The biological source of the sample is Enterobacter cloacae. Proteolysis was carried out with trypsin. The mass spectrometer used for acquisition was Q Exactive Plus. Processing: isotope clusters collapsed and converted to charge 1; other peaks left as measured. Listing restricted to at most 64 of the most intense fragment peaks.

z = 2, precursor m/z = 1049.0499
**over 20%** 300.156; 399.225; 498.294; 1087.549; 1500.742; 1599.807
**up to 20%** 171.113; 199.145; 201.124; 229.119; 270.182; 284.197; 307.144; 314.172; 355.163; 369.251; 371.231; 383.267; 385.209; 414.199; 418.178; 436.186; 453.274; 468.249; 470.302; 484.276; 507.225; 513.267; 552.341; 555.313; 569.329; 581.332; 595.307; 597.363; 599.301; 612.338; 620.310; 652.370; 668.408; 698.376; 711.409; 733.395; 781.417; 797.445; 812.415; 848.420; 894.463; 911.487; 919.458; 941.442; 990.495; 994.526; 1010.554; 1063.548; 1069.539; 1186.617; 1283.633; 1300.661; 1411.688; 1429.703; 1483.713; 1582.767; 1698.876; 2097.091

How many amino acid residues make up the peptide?
Residue count: 20.

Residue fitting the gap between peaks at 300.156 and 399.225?
Here the gap is 99.069, a match for valine (V) with its residue mass of 99.068.

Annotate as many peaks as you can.
y2 = 307.144 | y3 = 436.186 | y4 = 507.225 | y5 = 620.310 | y6 = 733.395 | y7 = 848.420 | y8 = 919.458 | y9 = 990.495 | y10 = 1087.549 | y11 = 1186.617 | y12 = 1300.661 | y13 = 1429.703 | y14 = 1500.742 | y15 = 1599.807 | y16 = 1698.876 | b2 = 229.119 | b3 = 300.156 | b4 = 399.225 | b5 = 498.294 | b6 = 597.363 | b8 = 797.445 | b9 = 911.487 | b10 = 1010.554 | y3-H2O = 418.178 | y10-H2O = 1069.539 | y12-NH3 = 1283.633 | y13-H2O = 1411.688 | y14-NH3 = 1483.713 | b9-NH3 = 894.463 | a2 = 201.124 | a4 = 371.231 | a5 = 470.302 | parent = 2097.091 | int AV = 171.113 | int VV = 199.145 | int AVV = 270.182 | int IAV = 284.197 | int LAE = 314.172 | int PAAD = 355.163 | int AVVV = 369.251 | int IAVV = 383.267 | int VAEN = 414.199 | int PAADI = 468.249 | int PAADIL = 581.332

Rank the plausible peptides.
1. DIAVVVAENVPAADILAEC[+57.0215]K | almost certain

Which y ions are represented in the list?
y2, y3, y4, y5, y6, y7, y8, y9, y10, y11, y12, y13, y14, y15 and y16.

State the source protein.
Phenylalanine--tRNA ligase beta subunit (pheT, A0A4Q2E862), residues 709 to 728; it is shared, with other genes numbering 1.